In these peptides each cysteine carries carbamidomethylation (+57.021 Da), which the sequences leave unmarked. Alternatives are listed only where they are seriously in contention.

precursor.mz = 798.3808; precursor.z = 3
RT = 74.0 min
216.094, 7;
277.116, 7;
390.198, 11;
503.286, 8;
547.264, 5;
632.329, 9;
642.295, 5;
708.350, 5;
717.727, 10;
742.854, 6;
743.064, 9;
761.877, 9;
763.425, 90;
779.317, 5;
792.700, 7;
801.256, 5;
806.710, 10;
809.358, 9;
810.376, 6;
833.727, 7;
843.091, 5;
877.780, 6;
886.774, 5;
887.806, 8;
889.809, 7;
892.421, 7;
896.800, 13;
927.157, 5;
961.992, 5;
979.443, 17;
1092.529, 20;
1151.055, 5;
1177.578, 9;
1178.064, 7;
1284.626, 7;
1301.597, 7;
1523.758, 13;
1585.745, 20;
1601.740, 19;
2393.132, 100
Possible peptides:
1) SQVSPMELENSVLSIDQEMEK (0.90)
Modifications: none | Formula: C99H165N25O39S2 | Monoisotopic mass: 2392.1138 Da | Error: +2.8 ppm | Intensity explained: 33% | Protein: Electron transfer flavoprotein subunit alpha (CPM_1872, A0A1N5WRW3) | Residues: 148-168 | Neutral mass: 2392.121 Da | Residues the ladder does not order: S1-Q2, V3-V12, D16-K21
Matched peaks:
216.094  b2
779.317  y6
792.700  p-NH3^3+
892.421  y7
979.443  y8
1092.529  y9
1301.597  b12
2393.132  p

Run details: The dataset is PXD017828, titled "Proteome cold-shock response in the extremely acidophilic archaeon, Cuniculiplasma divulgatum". Source organism: Cuniculiplasma divulgatum. Recorded for this sample: strain: S5 (JCM 30642T); material: cells; medium: modified DSMZ medium 88. The proteins had been digested by trypsin.